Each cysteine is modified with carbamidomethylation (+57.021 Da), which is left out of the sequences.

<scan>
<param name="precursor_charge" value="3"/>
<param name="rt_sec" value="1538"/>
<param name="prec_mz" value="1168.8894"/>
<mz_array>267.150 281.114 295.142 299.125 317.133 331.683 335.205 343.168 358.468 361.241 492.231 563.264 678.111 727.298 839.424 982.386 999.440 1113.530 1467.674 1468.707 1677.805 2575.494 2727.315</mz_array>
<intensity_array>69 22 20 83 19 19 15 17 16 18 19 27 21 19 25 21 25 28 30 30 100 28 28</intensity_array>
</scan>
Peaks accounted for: 361.241 [y3+ +TLK]; 1467.674 [y12+]; 1677.805 [y14+ +PI]; 839.424 [y14++]; 295.142 [b2+ +FF]; 492.231 [b4-H2O+]; 563.264 [b5-H2O+]; 727.298 [b6-NH3+]; 267.150 [a2+]
Top hit: FFNTAYVYHPYHWTPIGFMDDIQNWTLK
Confidence: low, 60%
Alternative assignments: none close

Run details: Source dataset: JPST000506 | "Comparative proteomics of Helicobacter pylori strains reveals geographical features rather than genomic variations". The sample: organism: Helicobacter pylori. Proteins were subjected to digestion with trypsin.